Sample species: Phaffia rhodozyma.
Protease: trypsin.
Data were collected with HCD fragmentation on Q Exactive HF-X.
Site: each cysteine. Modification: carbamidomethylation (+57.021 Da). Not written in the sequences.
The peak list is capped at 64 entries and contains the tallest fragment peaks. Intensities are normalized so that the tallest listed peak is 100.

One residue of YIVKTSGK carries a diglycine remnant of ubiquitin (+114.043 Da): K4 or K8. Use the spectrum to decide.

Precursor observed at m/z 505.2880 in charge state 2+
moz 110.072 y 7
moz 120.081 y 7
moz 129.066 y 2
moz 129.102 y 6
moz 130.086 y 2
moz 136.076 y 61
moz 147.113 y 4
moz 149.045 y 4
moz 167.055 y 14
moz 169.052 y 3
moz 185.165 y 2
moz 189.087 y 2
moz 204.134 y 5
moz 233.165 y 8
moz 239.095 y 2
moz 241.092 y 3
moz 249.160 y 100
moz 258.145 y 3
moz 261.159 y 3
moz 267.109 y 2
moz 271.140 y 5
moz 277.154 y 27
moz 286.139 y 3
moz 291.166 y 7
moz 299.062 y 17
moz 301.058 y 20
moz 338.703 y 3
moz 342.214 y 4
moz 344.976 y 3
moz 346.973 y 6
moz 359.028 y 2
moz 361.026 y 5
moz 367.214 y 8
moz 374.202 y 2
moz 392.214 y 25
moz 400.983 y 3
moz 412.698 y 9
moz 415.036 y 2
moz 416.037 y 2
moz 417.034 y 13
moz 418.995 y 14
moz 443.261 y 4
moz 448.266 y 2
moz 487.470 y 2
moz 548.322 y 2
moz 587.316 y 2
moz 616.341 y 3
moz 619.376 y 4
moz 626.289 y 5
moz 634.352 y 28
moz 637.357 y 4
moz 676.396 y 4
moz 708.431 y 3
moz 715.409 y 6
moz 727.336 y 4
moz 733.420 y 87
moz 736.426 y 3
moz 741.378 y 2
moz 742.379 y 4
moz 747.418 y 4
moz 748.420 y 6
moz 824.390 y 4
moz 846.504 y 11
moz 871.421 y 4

K4 accounts for y2 at 204.134, y3 at 291.166 and y4 at 392.214, which K8 cannot do. The site is K4, that is, YIVK[GG]TSGK.

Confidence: 99%
Peak labels:
  249.160 a2
  733.420 y6
  136.076 imm(Y)
  634.352 y5
  277.154 b2
  392.214 y4
  846.504 y7
  367.214 y6²⁺
  291.166 y3
  715.409 y6-H2O
  129.102 y1-H2O
  204.134 y2
  342.214 int(VK[GG])
  147.113 y1
  443.261 int(VK[GG]T)
  616.341 y5-H2O
  189.087 int(TS)
  130.086 y1-NH3
  374.202 y4-H2O